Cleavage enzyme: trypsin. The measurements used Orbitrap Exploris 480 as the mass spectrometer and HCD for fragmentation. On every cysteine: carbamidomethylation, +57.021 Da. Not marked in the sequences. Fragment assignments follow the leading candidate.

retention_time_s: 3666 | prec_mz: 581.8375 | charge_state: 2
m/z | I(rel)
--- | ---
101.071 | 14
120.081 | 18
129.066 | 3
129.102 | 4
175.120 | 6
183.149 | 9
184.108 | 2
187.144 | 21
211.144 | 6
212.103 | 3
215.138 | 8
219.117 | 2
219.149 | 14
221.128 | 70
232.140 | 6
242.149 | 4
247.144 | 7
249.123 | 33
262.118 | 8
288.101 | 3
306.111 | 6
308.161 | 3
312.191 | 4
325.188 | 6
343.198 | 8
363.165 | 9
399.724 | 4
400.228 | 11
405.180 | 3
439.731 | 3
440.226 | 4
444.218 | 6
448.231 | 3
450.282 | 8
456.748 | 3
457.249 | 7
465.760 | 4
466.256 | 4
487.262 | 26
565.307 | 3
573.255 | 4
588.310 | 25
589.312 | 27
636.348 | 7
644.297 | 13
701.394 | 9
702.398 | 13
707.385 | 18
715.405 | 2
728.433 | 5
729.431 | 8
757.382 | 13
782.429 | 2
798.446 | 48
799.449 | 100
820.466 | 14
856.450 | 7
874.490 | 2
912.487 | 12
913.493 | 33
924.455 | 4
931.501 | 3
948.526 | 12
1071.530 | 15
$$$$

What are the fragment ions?
450.282 = y_3, 565.307 = y_4, 636.348 = y_5, 707.385 = y_6, 820.466 = y_7, 948.526 = y_8, 215.138 = b_2, 343.198 = b_3, 129.102 = y_1-H2O, 931.501 = y_8-NH3, 465.760 = y_8-H2O(2+), 466.256 = y_8-NH3(2+), 325.188 = b_3-H2O, 187.144 = a_2, 101.071 = Q immonium, 120.081 = F immonium

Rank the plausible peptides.
TLQLAADFRK (confidence 90%)
Apparently also in the isolation window: TFNPITPSQR (2+), giving 175.120 = y_1, 249.123 = b_2, 363.165 = b_3, 487.262 = y_4, 588.310 = y_5, 701.394 = y_6, 798.446 = y_7, 912.487 = y_8